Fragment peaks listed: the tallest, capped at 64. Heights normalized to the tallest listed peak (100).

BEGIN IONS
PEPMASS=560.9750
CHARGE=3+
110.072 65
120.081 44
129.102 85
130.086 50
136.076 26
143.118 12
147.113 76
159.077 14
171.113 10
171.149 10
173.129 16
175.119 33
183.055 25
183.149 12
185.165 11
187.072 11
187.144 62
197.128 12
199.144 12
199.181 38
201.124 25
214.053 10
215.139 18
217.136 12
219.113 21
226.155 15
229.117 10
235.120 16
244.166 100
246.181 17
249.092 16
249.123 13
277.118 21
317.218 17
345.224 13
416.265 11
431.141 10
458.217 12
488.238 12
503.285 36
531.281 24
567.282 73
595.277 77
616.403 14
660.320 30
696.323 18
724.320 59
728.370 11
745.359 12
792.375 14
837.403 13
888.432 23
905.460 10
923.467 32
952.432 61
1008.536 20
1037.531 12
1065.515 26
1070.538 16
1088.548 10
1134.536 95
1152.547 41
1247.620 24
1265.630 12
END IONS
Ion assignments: y1 147.11, y2 246.18, y3 317.22, y6 616.40, b4 458.22, b5 595.28, b6 724.32, b7 837.40, b8 952.43, b9 1065.52, b10 1152.55, b11 1265.63, y1-18 129.10, y1-17 130.09, b5-64 531.28, b6-64 660.32, b8-64 888.43, b10-64 1088.55, b10-18 1134.54, b11-18 1247.62, a5 567.28, a6 696.32, imm. H 110.07
Rank 1: M[+15.9949]RPGHELDLSLVAVK
Confidence: highly likely
Molecular formula: C73H125N21O22S | Error: +0.2 ppm | Matched intensity: 52% | Bond coverage: 11 of 14 | Order not fixed by the main ion series: M1-G4

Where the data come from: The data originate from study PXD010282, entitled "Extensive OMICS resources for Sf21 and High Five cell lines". Species in the dataset: Spodoptera frugiperda and Trichoplusia ni. Experimental condition: strain: Sf21; material: cells; extract: tryptic peptides, high pH reversed-phase prefractionated; method: MaxQuant Andromeda peak list, HCD FTMS. The peptides result from digestion with trypsin. Processing: isotope clusters collapsed and converted to charge 1; other peaks left as measured.